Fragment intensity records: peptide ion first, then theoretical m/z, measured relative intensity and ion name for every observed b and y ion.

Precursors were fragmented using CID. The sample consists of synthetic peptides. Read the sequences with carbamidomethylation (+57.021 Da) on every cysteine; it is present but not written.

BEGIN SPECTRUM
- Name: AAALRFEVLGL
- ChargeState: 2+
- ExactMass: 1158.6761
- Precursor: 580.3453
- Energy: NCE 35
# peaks
189.12=190 y2
214.12=20 b3
302.21=270 y3
327.20=20 b4
401.28=200 y4
429.75=140 b8^2+
473.79=20 y8^2+
483.30=100 b5
486.29=749 b9^2+
509.31=180 y9^2+
514.80=999 b10^2+
530.32=100 y5
544.83=30 y10^2+
630.37=50 b6
677.39=80 y6
759.41=410 b7
833.49=90 y7
858.48=959 b8
946.57=30 y8
971.57=959 b9
1017.61=40 y9
1028.59=160 b10
END SPECTRUM

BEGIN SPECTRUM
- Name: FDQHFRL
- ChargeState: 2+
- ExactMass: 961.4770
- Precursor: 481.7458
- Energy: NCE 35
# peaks
263.10=161 b2
286.67=54 y4^2+
288.20=339 y2
350.70=464 y5^2+
391.16=196 b3
408.21=321 y6^2+
416.20=999 b6^2+
435.27=660 y3
528.22=143 b4
572.33=571 y4
675.29=125 b5
700.39=321 y5
815.42=54 y6
831.39=820 b6
END SPECTRUM

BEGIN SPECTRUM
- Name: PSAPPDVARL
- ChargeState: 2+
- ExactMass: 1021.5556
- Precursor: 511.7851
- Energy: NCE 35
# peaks
185.09=60 b2
256.13=130 b3
288.20=20 y2
335.70=40 y6^2+
353.18=80 b4
359.24=20 y3
384.22=999 y7^2+
419.74=130 y8^2+
446.24=340 b9^2+
450.23=20 b5
458.31=110 y4
463.26=30 y9^2+
565.26=60 b6
573.34=30 y5
664.33=10 b7
670.39=190 y6
735.37=10 b8
767.44=679 y7
838.48=200 y8
891.47=40 b9
925.51=70 y9
END SPECTRUM

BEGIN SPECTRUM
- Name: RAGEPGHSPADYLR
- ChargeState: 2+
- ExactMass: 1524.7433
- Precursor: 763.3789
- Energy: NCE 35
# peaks
285.17=30 b3
288.20=10 y2
396.69=10 b8^2+
414.21=320 b4
445.22=10 b9^2+
451.27=729 y3
479.74=20 y8^2+
480.74=10 b10^2+
511.26=20 b5
538.25=130 b11^2+
556.78=70 y10^2+
566.29=30 y4
568.28=40 b6
619.78=60 b12^2+
621.30=20 y11^2+
637.33=20 y5
649.81=30 y12^2+
676.32=90 b13^2+
685.33=50 y13^2+
705.34=90 b7
734.38=120 y6
792.37=90 b8
821.42=70 y7
958.47=40 y8
960.46=20 b10
1015.50=20 y9
1075.49=999 b11
1112.55=569 y10
1238.55=20 b12
1298.61=40 y12
1351.64=110 b13
1369.65=80 y13
END SPECTRUM

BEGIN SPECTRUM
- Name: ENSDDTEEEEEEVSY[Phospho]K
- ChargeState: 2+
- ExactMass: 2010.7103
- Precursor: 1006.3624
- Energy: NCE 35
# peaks
390.14=170 y2
477.17=999 y3
546.71=60 y8^2+
561.18=50 b5
576.24=370 y4
662.23=50 b6
675.75=30 y10^2+
705.29=130 y5
726.28=60 y11^2+
783.79=50 y12^2+
791.27=130 b7
834.33=390 y6
841.30=80 y13^2+
884.82=210 y14^2+
920.31=90 b8
963.37=480 y7
1049.35=80 b9
1092.41=609 y8
1178.40=60 b10
1221.46=569 y9
1307.44=30 b11
1350.50=450 y10
1436.48=60 b12
1451.55=410 y11
1535.55=330 b13
1566.57=130 y12
1622.58=60 b14
1681.60=50 y13
1768.63=160 y14
END SPECTRUM